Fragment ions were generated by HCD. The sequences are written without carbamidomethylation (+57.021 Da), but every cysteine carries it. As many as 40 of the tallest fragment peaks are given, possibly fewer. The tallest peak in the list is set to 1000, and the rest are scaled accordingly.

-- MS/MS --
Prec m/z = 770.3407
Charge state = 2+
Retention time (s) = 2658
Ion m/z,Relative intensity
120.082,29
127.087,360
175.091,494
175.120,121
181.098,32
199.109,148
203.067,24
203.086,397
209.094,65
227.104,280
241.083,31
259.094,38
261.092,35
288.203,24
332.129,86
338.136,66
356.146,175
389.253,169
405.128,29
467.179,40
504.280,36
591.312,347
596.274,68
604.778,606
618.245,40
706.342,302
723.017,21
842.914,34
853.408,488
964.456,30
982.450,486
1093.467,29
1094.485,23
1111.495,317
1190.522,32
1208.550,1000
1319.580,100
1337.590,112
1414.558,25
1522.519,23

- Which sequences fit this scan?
  AMEPEEFDSDTLR
Conf.: 99%

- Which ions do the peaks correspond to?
  - 120.082: immonium F
- 175.091: a2
- 175.120: y1
- 199.109: int EP-CO
- 203.067: int DS
- 203.086: b2
- 209.094: int EP-H2O
- 227.104: int EP
- 241.083: int EE-H2O
- 259.094: int EE
- 261.092: int ME
- 288.203: y2
- 332.129: b3
- 338.136: int EPE-H2O
- 356.146: int EPE
- 389.253: y3
- 504.280: y4
- 591.312: y5
- 604.778: y10^2+
- 618.245: int PEEFD
- 706.342: y6
- 853.408: y7
- 982.450: y8
- 1111.495: y9
- 1208.550: y10
- 1319.580: y11-H2O
- 1337.590: y11

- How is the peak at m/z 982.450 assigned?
  m/z 982.450: y8, the last 8 residues (EFDSDTLR), charge 1+.

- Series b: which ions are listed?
  b2 and b3.